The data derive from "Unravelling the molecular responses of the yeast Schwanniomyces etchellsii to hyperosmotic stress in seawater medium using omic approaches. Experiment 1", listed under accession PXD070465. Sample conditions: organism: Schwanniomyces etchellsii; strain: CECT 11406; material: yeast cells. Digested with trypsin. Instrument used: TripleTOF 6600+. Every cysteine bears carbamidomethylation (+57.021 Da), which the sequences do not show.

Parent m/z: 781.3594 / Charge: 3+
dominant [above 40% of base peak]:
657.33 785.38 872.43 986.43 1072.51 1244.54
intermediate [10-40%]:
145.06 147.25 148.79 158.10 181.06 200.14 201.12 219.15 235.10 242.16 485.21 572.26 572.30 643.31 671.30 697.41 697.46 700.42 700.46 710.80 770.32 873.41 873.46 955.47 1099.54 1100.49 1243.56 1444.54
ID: RQESAANNDLGNAESQAEFYK, probability 0.90
Formula: C97H148N30O38
Explained intensity: 40%
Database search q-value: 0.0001
Measured neutral mass: 2341.056 Da
Peak annotations:
y5+: 657.33
y6+: 785.38
y9+: 1072.51
y11+: 1243.56
b6+: 643.31
b9+: 986.43
b13++: 671.30
b9-NH3++: 485.21